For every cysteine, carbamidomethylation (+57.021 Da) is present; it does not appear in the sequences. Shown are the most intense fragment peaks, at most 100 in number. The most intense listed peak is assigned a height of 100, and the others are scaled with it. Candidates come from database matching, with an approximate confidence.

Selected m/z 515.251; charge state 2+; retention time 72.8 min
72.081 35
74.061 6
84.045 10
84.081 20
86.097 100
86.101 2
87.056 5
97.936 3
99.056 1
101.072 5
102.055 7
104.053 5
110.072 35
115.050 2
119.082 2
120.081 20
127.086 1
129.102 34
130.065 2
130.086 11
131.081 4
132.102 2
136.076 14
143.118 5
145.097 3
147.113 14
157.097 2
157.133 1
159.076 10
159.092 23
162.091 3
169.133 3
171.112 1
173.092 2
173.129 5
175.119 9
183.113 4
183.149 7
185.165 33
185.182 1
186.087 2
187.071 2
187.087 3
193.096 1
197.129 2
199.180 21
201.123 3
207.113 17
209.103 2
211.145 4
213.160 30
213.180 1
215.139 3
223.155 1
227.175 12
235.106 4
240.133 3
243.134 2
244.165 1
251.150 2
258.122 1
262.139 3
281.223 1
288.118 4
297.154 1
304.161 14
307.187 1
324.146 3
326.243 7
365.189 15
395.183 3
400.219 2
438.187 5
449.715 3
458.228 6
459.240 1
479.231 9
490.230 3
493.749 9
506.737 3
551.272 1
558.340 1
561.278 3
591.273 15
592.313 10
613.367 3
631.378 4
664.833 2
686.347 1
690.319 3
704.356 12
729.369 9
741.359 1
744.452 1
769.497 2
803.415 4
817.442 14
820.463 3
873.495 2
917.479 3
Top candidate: (+43.01)-AWHLGSGMK, probability 55%
Neutral mass: 1028.487 Da
Peak labels:
84.081,immonium K-NH3
86.097,immonium L/I
87.056,a1
104.053,immonium M
110.072,immonium H
115.050,b1
129.102,y1-H2O
130.086,y1-NH3
147.113,y1
159.092,immonium W
365.189,y7^2+
438.187,b3
449.715,y8-NH3^2+
458.228,y8^2+
479.231,y5
506.737,p-NH3^2+
551.272,b4
592.313,y6
729.369,y7

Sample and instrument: The analysed material came from Nematostella vectensis. Proteolysis was carried out with trypsin. Data were collected with HCD fragmentation on Q Exactive.